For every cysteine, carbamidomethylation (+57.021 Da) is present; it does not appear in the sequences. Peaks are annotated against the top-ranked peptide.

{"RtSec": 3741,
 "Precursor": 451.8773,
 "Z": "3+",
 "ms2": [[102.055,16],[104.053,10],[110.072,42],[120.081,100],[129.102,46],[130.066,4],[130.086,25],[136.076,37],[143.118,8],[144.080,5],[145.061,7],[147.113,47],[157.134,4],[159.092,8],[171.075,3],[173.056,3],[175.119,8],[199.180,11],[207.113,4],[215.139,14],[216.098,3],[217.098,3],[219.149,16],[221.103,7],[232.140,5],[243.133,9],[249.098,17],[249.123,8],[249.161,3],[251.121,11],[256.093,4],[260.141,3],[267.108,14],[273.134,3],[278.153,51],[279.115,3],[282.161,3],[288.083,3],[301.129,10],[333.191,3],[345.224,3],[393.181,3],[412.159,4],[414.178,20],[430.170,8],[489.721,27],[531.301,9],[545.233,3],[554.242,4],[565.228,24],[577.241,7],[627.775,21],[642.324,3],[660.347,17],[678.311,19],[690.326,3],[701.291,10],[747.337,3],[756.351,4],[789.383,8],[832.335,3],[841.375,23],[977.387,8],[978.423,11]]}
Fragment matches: 147.113 y1+; 278.153 y2+; 393.181 y3+; 565.228 y5+; 678.311 y6+; 841.375 y7+; 489.721 y8++; 554.242 y9++; 627.775 y10++; 129.102 y1-H2O+; 130.086 y1-NH3+; 260.141 y2-H2O+; 545.233 y9-H2O++; 219.149 a2+; 145.061 int(GD-CO); 173.056 int(GD); 249.098 int(EH-H2O); 267.108 int(EH); 273.134 int(HY-CO); 288.083 int(GDD); 301.129 int(HY); 412.159 int(EHY-H2O); 414.178 int(FEH); 430.170 int(EHY); 577.241 int(FEHY); 102.055 imm(E); 104.053 imm(M); 110.072 imm(H); 120.081 imm(F); 136.076 imm(Y)
Proposed peptides:
#1 VFEHYLGDDMK: firm, 99%
PTMs: none
Calculated monoisotopic mass: 1352.6071 Da
Precursor mass error: +2.2 ppm
Share of listed intensity explained: 75%
Backbone bonds with an ion: 9 of 10
From protein: Dolichyl-diphosphooligosaccharide--protein glycosyltransferase subunit STT3B (STT3B, Q8TCJ2)
Residues: 479-489
Precursor neutral mass: 1352.610 Da
Order not shown by the fragments: G7-D8

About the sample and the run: Species sampled: Homo sapiens. Sample conditions: material: peripheral blood mononuclear cell nuclear extract; treatment: none (nuclear proteome); extract: nuclear extract, FASP digest; method: label-free, SAX fractionation; fraction: SAX pH 4. Fragmentation | HCD.